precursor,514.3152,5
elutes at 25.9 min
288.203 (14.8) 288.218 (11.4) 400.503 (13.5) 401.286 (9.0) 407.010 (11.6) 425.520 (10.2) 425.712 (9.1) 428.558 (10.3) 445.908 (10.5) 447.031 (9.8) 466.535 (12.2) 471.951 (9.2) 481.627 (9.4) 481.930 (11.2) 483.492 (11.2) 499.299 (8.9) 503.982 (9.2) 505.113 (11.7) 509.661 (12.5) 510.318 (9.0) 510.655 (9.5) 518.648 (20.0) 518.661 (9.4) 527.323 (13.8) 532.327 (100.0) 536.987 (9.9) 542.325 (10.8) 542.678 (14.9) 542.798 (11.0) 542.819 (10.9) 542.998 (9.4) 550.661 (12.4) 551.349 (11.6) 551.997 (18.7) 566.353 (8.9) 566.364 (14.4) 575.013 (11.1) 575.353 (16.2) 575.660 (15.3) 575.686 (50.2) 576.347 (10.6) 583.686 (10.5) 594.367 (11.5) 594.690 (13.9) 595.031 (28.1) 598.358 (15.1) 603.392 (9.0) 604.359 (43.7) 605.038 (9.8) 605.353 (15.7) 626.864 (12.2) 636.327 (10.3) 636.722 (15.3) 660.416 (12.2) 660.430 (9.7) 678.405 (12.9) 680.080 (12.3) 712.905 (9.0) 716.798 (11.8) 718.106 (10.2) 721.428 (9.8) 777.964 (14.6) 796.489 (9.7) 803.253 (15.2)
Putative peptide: RQMIRNFRKPLIVASPKMLLR
Assignment confidence: strong
Chemical formula: C115H203N37O25S2
Calculated mass: 2566.5192 Da
Mass error: +7.9 ppm
Backbone bonds with an ion: 8 of 20
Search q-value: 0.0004
Source protein: 2-oxoadipate dehydrogenase complex component E1 (Dhtkd1, A2ATU0)
Location: 752-772
Stretches of unproven order: R1-M3, I4-I12, V13-A14, L20-R21
Annotation:
288.203 (14.8)(y2) 288.218 (11.4)(none) 400.503 (13.5)(none) 401.286 (9.0)(y3) 407.010 (11.6)(none) 425.520 (10.2)(none) 425.712 (9.1)(none) 428.558 (10.3)(none) 445.908 (10.5)(none) 447.031 (9.8)(none) 466.535 (12.2)(none) 471.951 (9.2)(none) 481.627 (9.4)(none) 481.930 (11.2)(none) 483.492 (11.2)(none) 499.299 (8.9)(y9-NH3++) 503.982 (9.2)(none) 505.113 (11.7)(none) 509.661 (12.5)(none) 510.318 (9.0)(none) 510.655 (9.5)(none) 518.648 (20.0)(b12+++) 518.661 (9.4)(none) 527.323 (13.8)(none) 532.327 (100.0)(y4) 536.987 (9.9)(none) 542.325 (10.8)(none) 542.678 (14.9)(none) 542.798 (11.0)(b8-H2O++) 542.819 (10.9)(none) 542.998 (9.4)(none) 550.661 (12.4)(none) 551.349 (11.6)(none) 551.997 (18.7)(none) 566.353 (8.9)(none) 566.364 (14.4)(none) 575.013 (11.1)(none) 575.353 (16.2)(b14+++) 575.660 (15.3)(none) 575.686 (50.2)(none) 576.347 (10.6)(none) 583.686 (10.5)(none) 594.367 (11.5)(none) 594.690 (13.9)(none) 595.031 (28.1)(none) 598.358 (15.1)(none) 603.392 (9.0)(none) 604.359 (43.7)(b15+++) 605.038 (9.8)(none) 605.353 (15.7)(none) 626.864 (12.2)(none) 636.327 (10.3)(none) 636.722 (15.3)(none) 660.416 (12.2)(y5) 660.430 (9.7)(none) 678.405 (12.9)(none) 680.080 (12.3)(none) 712.905 (9.0)(none) 716.798 (11.8)(none) 718.106 (10.2)(y18+++) 721.428 (9.8)(none) 777.964 (14.6)(none) 796.489 (9.7)(none) 803.253 (15.2)(none)

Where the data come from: The sample comes from Mus musculus. Conditions of this sample: material: liver; extract: endogenous peptide extract. The experiment did not involve protease digestion of the sample. Run on timsTOF HT.